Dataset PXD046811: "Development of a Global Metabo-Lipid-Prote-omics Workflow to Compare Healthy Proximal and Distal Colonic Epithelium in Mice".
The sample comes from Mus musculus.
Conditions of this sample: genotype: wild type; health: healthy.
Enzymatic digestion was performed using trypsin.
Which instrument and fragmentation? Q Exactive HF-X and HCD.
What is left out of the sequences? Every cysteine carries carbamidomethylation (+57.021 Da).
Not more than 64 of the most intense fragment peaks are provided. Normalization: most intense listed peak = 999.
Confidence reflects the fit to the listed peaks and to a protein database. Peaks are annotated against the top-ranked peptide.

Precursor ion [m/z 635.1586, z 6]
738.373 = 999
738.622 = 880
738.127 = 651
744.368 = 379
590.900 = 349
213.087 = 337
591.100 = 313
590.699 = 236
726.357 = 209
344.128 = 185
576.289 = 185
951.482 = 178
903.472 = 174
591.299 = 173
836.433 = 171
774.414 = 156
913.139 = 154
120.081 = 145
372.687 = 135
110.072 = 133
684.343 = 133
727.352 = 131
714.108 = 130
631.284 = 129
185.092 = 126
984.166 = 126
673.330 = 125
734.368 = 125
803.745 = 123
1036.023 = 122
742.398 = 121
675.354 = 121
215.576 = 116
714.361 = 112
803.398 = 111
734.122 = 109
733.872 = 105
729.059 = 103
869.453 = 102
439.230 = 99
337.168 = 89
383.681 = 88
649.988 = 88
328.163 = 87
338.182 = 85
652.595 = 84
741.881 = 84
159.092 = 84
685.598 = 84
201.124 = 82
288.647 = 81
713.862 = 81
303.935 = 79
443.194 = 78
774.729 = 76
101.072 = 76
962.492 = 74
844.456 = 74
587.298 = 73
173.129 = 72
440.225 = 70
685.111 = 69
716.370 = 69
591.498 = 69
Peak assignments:
y2 +YR 338.18
y3 +T 439.23
y4 +H 576.29
y4^2+ 288.65
y5 +V 675.35
y6 +V 774.41
y7 +E 903.47
y11^2+ 684.34
y16^2+ 962.49
y17^2+ +F 1036.02
y20^3+ +SHL 803.40
y21^3+ +V 836.43
y22^3+ +V 869.45
y23^3+ +M 913.14
y24^3+ +D 951.48
b2 +IS 201.12
b6 673.33
b7 +A 744.37
b7-18 726.36
b7-17 727.35
a2 173.13
a7 716.37
int(NNV) 328.16
int(PDM) 344.13
int(PDMV) 443.19
imm(Q) 101.07
imm(H) 110.07
imm(F) 120.08
imm(W) 159.09
Best candidate: ISGWTQALPDMVVSHLFGKEEIHNNVEVVHTYR
How sure: 99%
Lower-ranked matches: nothing close
PTMs: none
Monoisotopic mass: 3804.9046 Da
Bonds covered: 17 of 32
From protein: Protein NDRG1 (Ndrg1, Q62433)
Location: 180-212
Protein's organism: Mus musculus